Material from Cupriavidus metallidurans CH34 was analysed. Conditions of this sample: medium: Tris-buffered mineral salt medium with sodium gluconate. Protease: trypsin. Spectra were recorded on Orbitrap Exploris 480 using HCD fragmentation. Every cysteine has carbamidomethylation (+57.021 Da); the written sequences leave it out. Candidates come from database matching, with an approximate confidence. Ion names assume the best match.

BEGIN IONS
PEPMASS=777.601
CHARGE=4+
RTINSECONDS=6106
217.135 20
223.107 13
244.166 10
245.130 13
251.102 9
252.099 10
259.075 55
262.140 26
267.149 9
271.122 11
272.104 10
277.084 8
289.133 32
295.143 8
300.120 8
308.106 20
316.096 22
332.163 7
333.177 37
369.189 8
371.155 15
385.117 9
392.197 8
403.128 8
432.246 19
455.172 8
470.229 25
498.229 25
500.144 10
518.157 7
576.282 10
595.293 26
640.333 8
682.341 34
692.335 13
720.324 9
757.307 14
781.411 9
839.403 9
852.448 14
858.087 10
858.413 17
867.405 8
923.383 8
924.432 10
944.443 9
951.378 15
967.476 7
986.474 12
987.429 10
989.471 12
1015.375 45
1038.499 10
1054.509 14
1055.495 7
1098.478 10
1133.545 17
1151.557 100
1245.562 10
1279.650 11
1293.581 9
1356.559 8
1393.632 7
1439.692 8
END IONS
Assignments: y2 = 262.14 | y3 = 333.18 | y4 = 432.25 | y6 = 682.34 | y7 = 781.41 | y8 = 852.45 | y9 = 967.48 | y10 = 1054.51 | y11 = 1151.56 | y11^2 = 576.28 | y12 = 1279.65 | y12^2 = 640.33 | y13 = 1439.69 | y15^2 = 867.41 | y17^2 = 989.47 | y18^3 = 692.34 | y22^3 = 858.09 | y25^3 = 944.44 | b2 = 277.08 | y11-H2O = 1133.55 | y15-H2O^2 = 858.41 | b2-H2O = 259.08 | b3-H2O = 316.10 | b4-H2O = 403.13 | b5-H2O = 518.16 | b9-H2O = 1015.38 | b12-H2O = 1356.56 | int. PF-CO = 217.14 | int. SY-CO = 223.11 | int. PF = 245.13 | int. SY = 251.10 | int. FF-CO = 267.15 | int. CK = 289.13 | int. FF = 295.14 | int. SDP = 300.12 | int. FC = 308.11 | int. PDR = 369.19 | int. PSDA = 371.16 | int. PFF = 392.20 | int. FFC = 455.17 | int. PDRE = 498.23
Matches:
1. EM[+15.9949]GSDPDREPPFFFCKPSDAVSYVADK (prob. 0.99)
PTMs: oxidation on M2 | Monoisotopic mass: 3106.3688 Da | Share of listed intensity explained: 74% | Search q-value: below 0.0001 | Organism: Cupriavidus metallidurans | Order not shown by the fragments: E1-M2, G3-D5, P6-E9, P11-F12, S22-Y23, D26-K27